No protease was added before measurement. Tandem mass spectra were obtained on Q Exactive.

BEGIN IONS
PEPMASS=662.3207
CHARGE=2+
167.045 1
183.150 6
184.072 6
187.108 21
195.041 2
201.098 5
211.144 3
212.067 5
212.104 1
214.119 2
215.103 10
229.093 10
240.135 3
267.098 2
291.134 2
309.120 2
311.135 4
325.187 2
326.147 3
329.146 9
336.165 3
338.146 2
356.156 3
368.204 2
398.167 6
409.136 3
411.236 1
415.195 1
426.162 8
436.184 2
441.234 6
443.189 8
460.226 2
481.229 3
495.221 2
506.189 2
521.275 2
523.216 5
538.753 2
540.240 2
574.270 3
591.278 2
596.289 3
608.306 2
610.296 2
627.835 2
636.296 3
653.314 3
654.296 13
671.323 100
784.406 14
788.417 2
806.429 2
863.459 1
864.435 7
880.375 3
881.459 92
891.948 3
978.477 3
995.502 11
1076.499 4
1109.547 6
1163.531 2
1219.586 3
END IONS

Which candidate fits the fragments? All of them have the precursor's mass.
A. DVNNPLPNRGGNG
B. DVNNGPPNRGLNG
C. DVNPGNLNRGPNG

A, DVNNPLPNRGGNG. The number of matched b and y ions is 13 for A, 7 for B and 4 for C.

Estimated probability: 90%
Assigned peaks:
mz,ion
183.150,int PL-CO
187.108,a2
211.144,int PL
212.104,int NP
214.119,int VN
215.103,b2
229.093,y3-H2O
311.135,b3-H2O
325.187,int NPL
326.147,int NNP
329.146,b3
336.165,y7^2
368.204,int PNR
415.195,a4
426.162,b4-NH3
441.234,y9^2
443.189,b4
460.226,y5
523.216,b5-NH3
540.240,b5
574.270,y6
596.289,int PNRGGN
636.296,b6-NH3
654.296,y7-NH3
671.323,y7
784.406,y8
881.459,y9
978.477,y10-NH3
995.502,y10
1109.547,y11